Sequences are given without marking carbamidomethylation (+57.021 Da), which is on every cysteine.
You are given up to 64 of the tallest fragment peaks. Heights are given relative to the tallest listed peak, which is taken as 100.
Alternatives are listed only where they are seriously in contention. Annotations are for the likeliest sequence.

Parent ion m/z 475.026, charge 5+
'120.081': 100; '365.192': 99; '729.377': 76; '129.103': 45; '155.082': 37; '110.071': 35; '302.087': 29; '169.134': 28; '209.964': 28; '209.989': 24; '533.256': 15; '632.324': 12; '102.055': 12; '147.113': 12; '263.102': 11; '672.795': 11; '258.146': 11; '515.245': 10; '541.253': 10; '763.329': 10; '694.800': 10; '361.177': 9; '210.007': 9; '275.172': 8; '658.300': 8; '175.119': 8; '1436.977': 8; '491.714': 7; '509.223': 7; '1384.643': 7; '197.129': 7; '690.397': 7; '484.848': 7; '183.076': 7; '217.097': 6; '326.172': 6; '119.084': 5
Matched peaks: 102.06 a1 | 110.07 imm(H) | 120.08 imm(F) | 129.10 y1-H2O | 147.11 y1 | 169.13 VP-CO internal | 183.08 b2-H2O | 197.13 VP internal | 258.15 y2-NH3 | 263.10 FD internal | 275.17 y2 | 326.17 PVE internal | 365.19 y6 2+ | 515.25 y4-H2O | 533.26 y4 | 632.32 y5 | 694.80 b13-H2O 2+ | 729.38 y6 | 763.33 b14-H2O 2+
Best match: EAFDAKDDAEKADHVPVEEQK [probable]
Formula: C101H155N27O39 | Calculated monoisotopic mass: 2370.0975 Da | Matched intensity: 69% | Backbone bonds with an ion: 5 of 20 | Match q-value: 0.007 | Stretches of unproven order: E1-V15

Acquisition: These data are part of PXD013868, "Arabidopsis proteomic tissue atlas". The analysed material came from Arabidopsis thaliana. Tissues homogenized, trypsin digested; full proteome fractionated by hydrophilic strong anion exchange (24 fractions), phosphopeptides IMAC-enriched and basic RP fractionated; native SEC (Superose 6, 80 fractions); DDA on Q Exactive HF. Sample conditions: strain: Columbia-0; genotype: wild type. Enzymatic digestion was performed using trypsin. Note that the data were acquired on Q Exactive HF with HCD fragmentation.